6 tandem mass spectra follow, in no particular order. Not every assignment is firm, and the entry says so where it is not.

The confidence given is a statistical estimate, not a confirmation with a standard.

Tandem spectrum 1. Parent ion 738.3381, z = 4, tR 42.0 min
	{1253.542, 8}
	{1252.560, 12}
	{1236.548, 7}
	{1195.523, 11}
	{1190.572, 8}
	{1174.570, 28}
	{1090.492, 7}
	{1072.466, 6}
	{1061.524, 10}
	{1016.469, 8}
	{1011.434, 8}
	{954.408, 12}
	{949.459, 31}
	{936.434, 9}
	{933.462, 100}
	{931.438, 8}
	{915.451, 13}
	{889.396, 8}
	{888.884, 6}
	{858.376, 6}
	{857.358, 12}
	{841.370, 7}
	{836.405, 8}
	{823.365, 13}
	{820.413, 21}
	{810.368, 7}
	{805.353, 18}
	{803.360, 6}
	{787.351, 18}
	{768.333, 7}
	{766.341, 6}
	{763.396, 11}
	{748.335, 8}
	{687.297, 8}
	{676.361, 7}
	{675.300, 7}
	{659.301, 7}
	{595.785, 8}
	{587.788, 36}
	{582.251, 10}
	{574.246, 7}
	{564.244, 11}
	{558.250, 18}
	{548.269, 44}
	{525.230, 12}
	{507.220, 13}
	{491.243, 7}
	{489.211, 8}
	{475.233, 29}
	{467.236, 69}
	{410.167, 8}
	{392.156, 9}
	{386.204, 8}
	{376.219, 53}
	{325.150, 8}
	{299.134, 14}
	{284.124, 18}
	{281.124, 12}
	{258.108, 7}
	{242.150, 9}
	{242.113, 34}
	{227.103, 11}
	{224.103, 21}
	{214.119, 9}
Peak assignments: 376.219 -> y4, 491.243 -> y5 +D, 548.269 -> y6 +G, 676.361 -> y7 +K, 763.396 -> y8 +S, 820.413 -> y9 +G, 933.462 -> y10 +P[Oxidation], 467.236 -> y10^2, 1061.524 -> y12 +GA, 1174.570 -> y13 +P[Oxidation], 587.788 -> y13^2, 242.113 -> b3 +GPS, 299.134 -> b4 +G, 888.884 -> b20^2, 915.451 -> y10-18, 224.103 -> b3-18, 281.124 -> b4-18, 507.220 -> b6-17, 564.244 -> b7-17, 787.351 -> b18-17^2, 214.119 -> a3, 227.103 -> int(P[Oxidation]P[Oxidation]), 242.150 -> int(P[Oxidation]K), 258.108 -> int(P[Oxidation]GS), 284.124 -> int(GP[Oxidation]P[Oxidation]), 386.204 -> int(P[Oxidation]GSK), 558.250 -> int(P[Oxidation]GSKGD)
Potential peptides:
1. GPSGPQGP[Oxidation]GGP[Oxidation]P[Oxidation]GP[Oxidation]KGNSGEP[Oxidation]GAP[Oxidation]GSKGDTGAK (0.30)

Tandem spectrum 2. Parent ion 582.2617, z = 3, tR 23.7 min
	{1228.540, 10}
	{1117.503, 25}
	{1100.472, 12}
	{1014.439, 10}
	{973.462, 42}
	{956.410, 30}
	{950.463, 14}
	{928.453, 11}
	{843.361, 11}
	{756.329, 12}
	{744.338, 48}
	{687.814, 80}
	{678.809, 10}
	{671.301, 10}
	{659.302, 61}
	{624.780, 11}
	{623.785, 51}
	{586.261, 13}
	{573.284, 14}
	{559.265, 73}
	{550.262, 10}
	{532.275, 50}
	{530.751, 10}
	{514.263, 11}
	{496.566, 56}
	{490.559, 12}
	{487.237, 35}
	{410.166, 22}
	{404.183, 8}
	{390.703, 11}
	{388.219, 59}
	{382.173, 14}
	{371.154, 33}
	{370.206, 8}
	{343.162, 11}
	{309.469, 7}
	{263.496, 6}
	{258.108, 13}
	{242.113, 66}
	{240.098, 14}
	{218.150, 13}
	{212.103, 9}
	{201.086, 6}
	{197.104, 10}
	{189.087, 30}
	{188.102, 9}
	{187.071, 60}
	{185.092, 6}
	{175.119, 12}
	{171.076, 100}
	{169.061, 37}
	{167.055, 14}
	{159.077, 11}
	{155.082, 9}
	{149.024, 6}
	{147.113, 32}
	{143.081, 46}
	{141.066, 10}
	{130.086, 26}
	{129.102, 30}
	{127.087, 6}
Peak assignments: 147.113 -> y1 +K, 218.150 -> y2 +A, 388.219 -> y4 +P[Oxidation]G, 532.275 -> y6 +GS, 973.462 -> y10, 487.237 -> y10^2, 530.751 -> y11^2 +S, 1117.503 -> y12 +G, 559.265 -> y12^2, 623.785 -> y13^2 +E, 659.302 -> y14^2 +A, 687.814 -> y15^2 +G, 744.338 -> y16^2 +P[Oxidation], 187.071 -> b2 +EG, 258.108 -> b3 +A, 371.154 -> b4 +P[Oxidation], 129.102 -> y1-18, 130.086 -> y1-17, 370.206 -> y4-18, 514.263 -> y6-18, 550.262 -> y12-18^2, 1228.540 -> y13-18, 678.809 -> y15-18^2, 169.061 -> b2-18, 240.098 -> b3-18, 410.166 -> b5-18, 159.077 -> a2, 343.162 -> a4, 143.081 -> int(P[Oxidation]G-28), 171.076 -> int(P[Oxidation]G), 185.092 -> int(AP[Oxidation]), 201.086 -> int(AE), 242.113 -> int(GAP[Oxidation])
Potential peptides:
1. EGAP[Oxidation]GAEGSP[Oxidation]GRDGSP[Oxidation]GAK (0.75)

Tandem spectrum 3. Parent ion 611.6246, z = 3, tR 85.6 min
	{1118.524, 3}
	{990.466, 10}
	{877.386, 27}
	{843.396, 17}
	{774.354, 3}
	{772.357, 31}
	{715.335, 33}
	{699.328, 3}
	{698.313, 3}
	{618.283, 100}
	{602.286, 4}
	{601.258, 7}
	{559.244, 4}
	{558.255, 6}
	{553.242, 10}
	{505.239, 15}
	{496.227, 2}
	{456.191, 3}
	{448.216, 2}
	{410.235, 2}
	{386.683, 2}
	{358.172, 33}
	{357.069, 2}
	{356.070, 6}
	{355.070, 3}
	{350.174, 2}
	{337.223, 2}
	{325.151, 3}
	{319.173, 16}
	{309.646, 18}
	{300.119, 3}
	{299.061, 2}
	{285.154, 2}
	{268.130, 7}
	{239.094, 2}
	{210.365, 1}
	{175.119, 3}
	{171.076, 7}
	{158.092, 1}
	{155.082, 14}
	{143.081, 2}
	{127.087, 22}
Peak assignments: 175.119 -> y1 +R, 319.173 -> y3 +SG, 448.216 -> y4 +E, 505.239 -> y5 +G, 618.283 -> y6 +P[Oxidation], 309.646 -> y6^2, 715.335 -> y7 +P, 358.172 -> y7^2, 772.357 -> y8 +G, 386.683 -> y8^2, 843.396 -> y9 +A, 155.082 -> b2 +GP, 268.130 -> b3 +P[Oxidation], 325.151 -> b4 +G, 553.242 -> b6 +PM, 877.386 -> b10, 990.466 -> b11 +L, 1118.524 -> b13 +AG, 158.092 -> y1-17, 601.258 -> y6-17, 698.313 -> y7-17, 127.087 -> a2, 143.081 -> int(P[Oxidation]G-28), 171.076 -> int(P[Oxidation]G), 300.119 -> int(P[Oxidation]GE), 456.191 -> int(P[Oxidation]GPMG)
Potential peptides:
1. GPP[Oxidation]GPMGPP[Oxidation]GLAGPP[Oxidation]GESGR (0.60)
2. GP[Oxidation]PGPMGPP[Oxidation]GLAGPP[Oxidation]GESGR (0.05)
The doubt is over which residue is modified.

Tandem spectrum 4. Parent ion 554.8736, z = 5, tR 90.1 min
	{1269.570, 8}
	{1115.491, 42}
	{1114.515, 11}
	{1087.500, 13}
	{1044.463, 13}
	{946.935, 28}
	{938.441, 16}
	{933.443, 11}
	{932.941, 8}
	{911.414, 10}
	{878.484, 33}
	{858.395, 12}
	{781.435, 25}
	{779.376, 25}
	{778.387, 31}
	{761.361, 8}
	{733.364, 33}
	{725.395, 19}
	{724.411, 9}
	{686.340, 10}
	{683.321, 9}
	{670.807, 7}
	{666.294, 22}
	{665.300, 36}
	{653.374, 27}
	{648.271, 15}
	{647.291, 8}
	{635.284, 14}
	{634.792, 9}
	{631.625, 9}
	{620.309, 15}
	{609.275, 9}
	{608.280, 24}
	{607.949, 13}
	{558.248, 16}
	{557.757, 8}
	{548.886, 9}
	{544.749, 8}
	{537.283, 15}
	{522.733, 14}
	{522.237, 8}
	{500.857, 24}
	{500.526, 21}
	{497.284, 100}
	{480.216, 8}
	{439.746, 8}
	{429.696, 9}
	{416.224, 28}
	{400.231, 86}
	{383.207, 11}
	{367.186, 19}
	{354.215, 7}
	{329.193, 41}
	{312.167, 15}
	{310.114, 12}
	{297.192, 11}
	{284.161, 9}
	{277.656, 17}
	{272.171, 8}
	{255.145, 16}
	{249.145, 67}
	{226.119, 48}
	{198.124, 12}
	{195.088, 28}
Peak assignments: 272.171 -> y2 +PR, 329.193 -> y3 +G, 400.231 -> y4 +A, 497.284 -> y5 +P, 249.145 -> y5^2, 277.656 -> y6^2 +G, 653.374 -> y7 +V, 195.088 -> b2 +GH, 310.114 -> b3 +N[Deamidated], 480.216 -> b5 +GL, 608.280 -> b6 +Q, 665.300 -> b7 +G, 778.387 -> b8 +L, 255.145 -> y2-17, 312.167 -> y3-17, 383.207 -> y4-17, 537.283 -> y6-17, 647.291 -> b7-18, 648.271 -> b7-17, 761.361 -> b8-17, 226.119 -> int(GAP)
Potential peptides:
1. GHN[Deamidated]GLQGLPGIAGHHGDQ[Deamidated]GAPGSVGPAGPR (0.75)
2. GHN[Deamidated]GLQGLPGIAGHHGDQGAPGSVGPAGPR as its M+1 isotope (0.10)

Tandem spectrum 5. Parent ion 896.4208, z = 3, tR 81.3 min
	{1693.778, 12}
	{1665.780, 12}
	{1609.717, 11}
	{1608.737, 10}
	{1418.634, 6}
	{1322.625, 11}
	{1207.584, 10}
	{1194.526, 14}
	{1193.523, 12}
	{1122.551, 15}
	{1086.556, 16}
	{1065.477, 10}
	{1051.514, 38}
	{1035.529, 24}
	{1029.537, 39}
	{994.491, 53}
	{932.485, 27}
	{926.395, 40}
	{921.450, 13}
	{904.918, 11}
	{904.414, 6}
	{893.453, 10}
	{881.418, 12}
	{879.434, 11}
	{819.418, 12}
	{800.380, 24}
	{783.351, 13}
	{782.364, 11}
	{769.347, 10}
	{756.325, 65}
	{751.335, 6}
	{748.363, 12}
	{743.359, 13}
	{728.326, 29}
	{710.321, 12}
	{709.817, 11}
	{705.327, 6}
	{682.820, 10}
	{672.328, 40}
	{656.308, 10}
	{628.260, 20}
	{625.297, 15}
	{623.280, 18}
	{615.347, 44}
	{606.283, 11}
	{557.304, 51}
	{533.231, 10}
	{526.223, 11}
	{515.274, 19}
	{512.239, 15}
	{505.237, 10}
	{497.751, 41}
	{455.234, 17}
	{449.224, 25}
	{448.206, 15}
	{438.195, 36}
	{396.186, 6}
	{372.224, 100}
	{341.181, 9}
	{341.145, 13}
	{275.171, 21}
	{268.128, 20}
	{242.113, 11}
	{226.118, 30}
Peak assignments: 275.171 -> y3 +GAK, 372.224 -> y4 +P, 557.304 -> y6 +GQ, 672.328 -> y7 +D, 743.359 -> y8 +A, 800.380 -> y9 +G, 449.224 -> y10^2 +P, 994.491 -> y11 +P, 497.751 -> y11^2, 1051.514 -> y12 +G, 1122.551 -> y13 +A, 242.113 -> b3 +GAP[Oxidation], 756.325 -> b8, 926.395 -> b10 +P[Oxidation]G, 1193.523 -> b13 +PP[Oxidation]G, 1418.634 -> b16 +PAG, 709.817 -> b16^2, 783.351 -> b17^2 +F, 879.434 -> y10-18, 728.326 -> a8, 226.118 -> int(QP), 268.128 -> int(P[Oxidation]GP), 341.145 -> int(PGAD), 396.186 -> int(P[Oxidation]GPAG), 438.195 -> int(P[Oxidation]GPP[Oxidation]G), 526.223 -> int(PGADGQ), 710.321 -> b16^2 13C, 1194.526 -> b13 13C
Potential peptides:
1. GAP[Oxidation]GDRGEP[Oxidation]GPP[Oxidation]GPAGFAGPPGADGQPGAK (0.70)

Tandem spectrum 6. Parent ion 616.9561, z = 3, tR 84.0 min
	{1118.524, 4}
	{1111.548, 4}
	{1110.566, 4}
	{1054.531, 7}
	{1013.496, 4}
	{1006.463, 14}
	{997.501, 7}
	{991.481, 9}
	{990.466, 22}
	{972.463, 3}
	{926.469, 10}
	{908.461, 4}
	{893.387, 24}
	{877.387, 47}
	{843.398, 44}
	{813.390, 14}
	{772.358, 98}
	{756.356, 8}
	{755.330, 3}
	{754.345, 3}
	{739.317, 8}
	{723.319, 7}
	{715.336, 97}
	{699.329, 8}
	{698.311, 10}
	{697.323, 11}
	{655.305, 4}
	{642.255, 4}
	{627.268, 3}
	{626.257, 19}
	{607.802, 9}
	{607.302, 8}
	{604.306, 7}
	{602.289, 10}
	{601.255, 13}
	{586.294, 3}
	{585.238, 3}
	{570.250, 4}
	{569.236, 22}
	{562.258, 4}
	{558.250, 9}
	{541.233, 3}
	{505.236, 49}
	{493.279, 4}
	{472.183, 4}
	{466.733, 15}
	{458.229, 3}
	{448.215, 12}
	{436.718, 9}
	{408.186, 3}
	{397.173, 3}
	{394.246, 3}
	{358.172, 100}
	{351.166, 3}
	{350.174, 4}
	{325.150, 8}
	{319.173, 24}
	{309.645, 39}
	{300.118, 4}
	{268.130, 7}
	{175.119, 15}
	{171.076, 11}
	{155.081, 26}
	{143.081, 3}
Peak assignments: 175.119 -> y1 +R, 319.173 -> y3 +SG, 448.215 -> y4 +E, 505.236 -> y5 +G, 309.645 -> y6^2 +P[Oxidation], 715.336 -> y7 +P, 358.172 -> y7^2, 772.358 -> y8 +G, 843.398 -> y9 +A, 1013.496 -> y11 +GL, 155.081 -> b2 +GP, 268.130 -> b3 +P[Oxidation], 325.150 -> b4 +G, 569.236 -> b6 +PM[Oxidation], 626.257 -> b7 +G, 723.319 -> b8 +P, 893.387 -> b10 +P[Oxidation]G, 1006.463 -> b11 +L, 601.255 -> y6-17, 697.323 -> y7-18, 698.311 -> y7-17, 754.345 -> y8-18, 755.330 -> y8-17, 562.258 -> b7-64, 143.081 -> int(P[Oxidation]G-28), 171.076 -> int(P[Oxidation]G), 300.118 -> int(P[Oxidation]GE), 397.173 -> int(PP[Oxidation]GE), 472.183 -> int(P[Oxidation]GPM[Oxidation]G)
Potential peptides:
1. GPP[Oxidation]GPM[Oxidation]GPP[Oxidation]GLAGPP[Oxidation]GESGR (0.25)
2. GPP[Oxidation]GP[Oxidation]M[Oxidation]GPPGLAGPP[Oxidation]GESGR (0.15)
3. GPP[Oxidation]GP[Oxidation]MGPP[Oxidation]GLAGPP[Oxidation]GESGR (0.10)
4. GPP[Oxidation]GPM[Oxidation]GPP[Oxidation]GLAGP[Oxidation]PGESGR (0.05)
The doubt is over which residue is modified.

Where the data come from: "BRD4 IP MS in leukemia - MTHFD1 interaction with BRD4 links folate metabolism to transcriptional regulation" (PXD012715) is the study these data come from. The sample originates from Homo sapiens. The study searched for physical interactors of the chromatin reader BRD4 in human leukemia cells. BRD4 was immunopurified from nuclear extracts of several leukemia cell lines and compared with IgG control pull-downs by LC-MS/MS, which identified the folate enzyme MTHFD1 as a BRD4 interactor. Experimental condition: strain: MV4-11; material: nuclear extract of leukemia cells; treatment: IgG control pull-down; extract: BRD4 immunopurification, on-bead digest. Enzyme: trypsin. Tandem mass spectra were obtained on Q Exactive by means of HCD fragmentation.